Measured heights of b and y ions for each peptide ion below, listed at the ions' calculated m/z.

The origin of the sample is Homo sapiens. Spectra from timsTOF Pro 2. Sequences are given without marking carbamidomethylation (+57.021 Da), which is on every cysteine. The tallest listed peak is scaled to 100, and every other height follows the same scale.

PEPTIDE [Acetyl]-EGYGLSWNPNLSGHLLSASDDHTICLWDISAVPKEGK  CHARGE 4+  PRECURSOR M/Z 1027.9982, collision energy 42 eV
558.32 53 y(5)
657.39 41 y(6)
728.43 20 y(7)
858.95 92 y(15)++
1121.54 100 y(20)++
1221.60 35 y(22)++
1346.67 42 y(24)++
1580.79 56 y(29)++

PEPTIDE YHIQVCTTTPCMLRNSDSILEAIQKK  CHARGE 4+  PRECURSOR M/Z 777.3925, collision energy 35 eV
414.21 67 b(3)
542.27 100 b(4)
641.34 39 b(5)
716.43 46 y(6)
829.51 11 y(7)
902.42 26 b(7)
1002.02 66 y(17)++
1082.98 48 b(18)++

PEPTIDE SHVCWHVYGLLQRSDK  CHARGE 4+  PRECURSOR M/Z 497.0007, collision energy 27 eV
225.10 53 b(2)
262.14 57 y(2)
324.17 52 b(3)
373.71 95 y(6)++
404.17 80 b(6)++
430.25 100 y(7)++
453.71 68 b(7)++
458.76 65 y(8)++
484.20 45 b(4)
505.27 54 y(4)
535.24 85 b(8)++
540.30 79 y(9)++
563.75 52 b(9)++
589.83 63 y(10)++
620.29 63 b(10)++
633.33 54 y(5)
658.36 45 y(11)++
670.28 43 b(5)
746.42 56 y(6)
751.40 91 y(12)++
807.34 50 b(6)
859.50 12 y(7)
916.52 55 y(8)
1079.58 34 y(9)

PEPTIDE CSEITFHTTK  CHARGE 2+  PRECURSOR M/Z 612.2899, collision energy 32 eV
248.07 64 b(2)
248.16 100 y(2)
349.21 52 y(3)
377.11 45 b(3)
490.20 45 b(4)
633.34 47 y(5)
734.38 69 y(6)
847.47 32 y(7)
976.42 39 b(8)
976.51 5 y(8)
1063.54 33 y(9)
1077.47 28 b(9)

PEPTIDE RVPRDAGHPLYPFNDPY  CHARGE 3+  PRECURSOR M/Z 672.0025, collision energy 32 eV
255.17 30 b(4)++
256.18 20 b(2)
279.13 54 y(2)
394.16 59 y(3)
445.24 29 b(8)++
493.77 29 b(9)++
508.20 16 y(4)
509.33 27 b(4)
550.31 30 b(10)++
624.36 28 b(5)
631.84 100 b(11)++
655.27 13 y(5)
660.31 27 y(11)++
680.37 13 b(12)++
695.39 16 b(6)
752.33 20 y(6)
752.42 16 b(7)
753.34 8 y(13)++
753.90 35 b(13)++
810.92 32 b(14)++
868.44 69 b(15)++
889.48 14 b(8)
915.39 19 y(7)
1028.47 41 y(8)
1125.53 18 y(9)

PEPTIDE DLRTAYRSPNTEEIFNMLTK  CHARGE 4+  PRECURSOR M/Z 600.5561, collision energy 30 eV
248.16 46 y(2)
361.24 38 y(3)
385.22 32 b(3)
482.25 47 b(8)++
486.27 39 b(4)
492.29 30 y(4)
530.78 47 b(9)++
587.80 54 b(10)++
606.33 17 y(5)
638.33 100 b(11)++
702.85 40 b(12)++
753.40 48 y(6)
762.37 29 y(13)++
767.37 30 b(13)++
823.91 46 b(14)++
840.42 20 y(14)++
866.48 67 y(7)
897.44 44 b(15)++
921.96 26 y(15)++
995.52 29 y(8)
1019.99 28 b(17)++

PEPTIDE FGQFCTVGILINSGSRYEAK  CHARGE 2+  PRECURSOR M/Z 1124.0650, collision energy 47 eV
640.25 27 b(5)
810.41 28 y(7)
1011.49 22 y(9)
1123.56 34 b(10)
1124.57 100 y(10)
1237.65 10 y(11)
1607.88 26 y(15)

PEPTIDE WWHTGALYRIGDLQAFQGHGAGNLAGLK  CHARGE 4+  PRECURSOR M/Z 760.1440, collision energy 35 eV
373.17 69 b(2)
469.26 82 y(10)++
497.78 94 y(11)++
510.22 38 b(3)
611.27 39 b(4)
672.40 53 y(7)
728.86 91 b(12)++
739.33 53 b(6)
743.44 59 y(8)
791.43 88 y(16)++
800.46 49 y(9)
884.95 48 b(15)++
933.99 65 y(19)++
937.52 37 y(10)
958.48 100 b(16)++
994.54 58 y(11)
1122.60 63 y(12)
1340.71 26 y(14)